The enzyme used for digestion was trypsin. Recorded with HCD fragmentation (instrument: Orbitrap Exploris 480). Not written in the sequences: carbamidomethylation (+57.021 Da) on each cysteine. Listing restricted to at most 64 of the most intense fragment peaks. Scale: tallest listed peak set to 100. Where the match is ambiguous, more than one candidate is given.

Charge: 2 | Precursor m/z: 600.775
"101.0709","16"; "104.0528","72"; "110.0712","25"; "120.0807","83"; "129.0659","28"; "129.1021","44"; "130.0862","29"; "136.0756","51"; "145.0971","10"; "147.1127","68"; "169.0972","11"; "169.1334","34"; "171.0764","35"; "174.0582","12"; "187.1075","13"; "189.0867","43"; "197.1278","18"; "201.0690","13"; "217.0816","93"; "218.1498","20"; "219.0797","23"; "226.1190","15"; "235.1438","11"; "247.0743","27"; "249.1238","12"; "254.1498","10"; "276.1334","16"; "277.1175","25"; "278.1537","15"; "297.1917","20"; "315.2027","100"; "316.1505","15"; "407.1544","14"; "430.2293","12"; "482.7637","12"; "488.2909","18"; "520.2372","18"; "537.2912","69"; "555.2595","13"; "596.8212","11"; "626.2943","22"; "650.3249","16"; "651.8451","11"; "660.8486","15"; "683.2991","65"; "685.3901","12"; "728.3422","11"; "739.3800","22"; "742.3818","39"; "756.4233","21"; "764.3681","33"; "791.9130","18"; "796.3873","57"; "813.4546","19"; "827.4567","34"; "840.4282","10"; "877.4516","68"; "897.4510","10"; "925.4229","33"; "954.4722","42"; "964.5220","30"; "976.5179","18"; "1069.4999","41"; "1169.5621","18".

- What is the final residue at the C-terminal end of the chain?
  Lysine [K].

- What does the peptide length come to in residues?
  The peptide has 11 residues.

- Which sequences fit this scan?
  MDGGTLANYMK
Chance of being right: 0.99

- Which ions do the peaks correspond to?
  - y1+, 147.1127
- y2+, 278.1537
- y4+, 555.2595
- y5+, 626.2943
- y6+, 739.3800
- y7+, 840.4282
- y8+, 897.4510
- y9+, 954.4722
- y10+, 1069.4999
- b2+, 247.0743
- y1-H2O+, 129.1021
- y1-NH3+, 130.0862
- a2+, 219.0797
- immonium M, 104.0528
- immonium Y, 136.0756
Likely also present: TDVYENLHAAGVVDPAK (3+, m/z 600.30): b2+ 217.0816, y2+ 218.1498, y3+ 315.2027, b3+ 316.1505, y4+ 430.2293, y7+ 685.3901, y8+ 756.4233, y9+ 827.4567, y10+ 964.5220